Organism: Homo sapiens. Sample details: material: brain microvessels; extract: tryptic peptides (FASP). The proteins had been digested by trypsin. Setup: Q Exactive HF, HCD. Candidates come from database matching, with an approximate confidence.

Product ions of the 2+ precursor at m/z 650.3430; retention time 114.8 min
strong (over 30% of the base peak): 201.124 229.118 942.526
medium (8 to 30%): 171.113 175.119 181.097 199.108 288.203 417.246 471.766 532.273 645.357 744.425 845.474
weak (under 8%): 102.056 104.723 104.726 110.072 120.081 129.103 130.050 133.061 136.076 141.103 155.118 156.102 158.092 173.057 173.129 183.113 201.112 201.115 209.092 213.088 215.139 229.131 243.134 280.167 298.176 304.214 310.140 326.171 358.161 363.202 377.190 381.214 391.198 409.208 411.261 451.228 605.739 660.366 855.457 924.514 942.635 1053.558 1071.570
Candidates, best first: {"DLEPTVIDEIR": "99%"}
Molecular formula: C56H94N14O21
Monoisotopic mass: 1298.6718 Da
Precursor error: -0.3 ppm
Matched intensity: 86%
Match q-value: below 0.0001
Source protein: Tubulin alpha-4A chain (TUBA4A, P68366)
Location: 69-79
Precursor neutral mass: 1298.671 Da
Termini: one end was not made by the enzyme
Stretches of unproven order: D1-L2
Assignments:
ion	m/z
immonium E	102.056
y1-NH3	158.092
PT-CO internal	171.113
y1	175.119
PT-H2O internal	181.097
PT internal	199.108
a2	201.124
LE-CO internal	215.139
b2	229.118
LE internal	243.134
PTV-H2O internal	280.167
y2	288.203
PTV internal	298.176
b3	358.161
PTVI internal	411.261
y3	417.246
y8++	471.766
y4	532.273
y5	645.357
y6	744.425
y7	845.474
y8-H2O	924.514
y8	942.526
y9-H2O	1053.558
y9	1071.570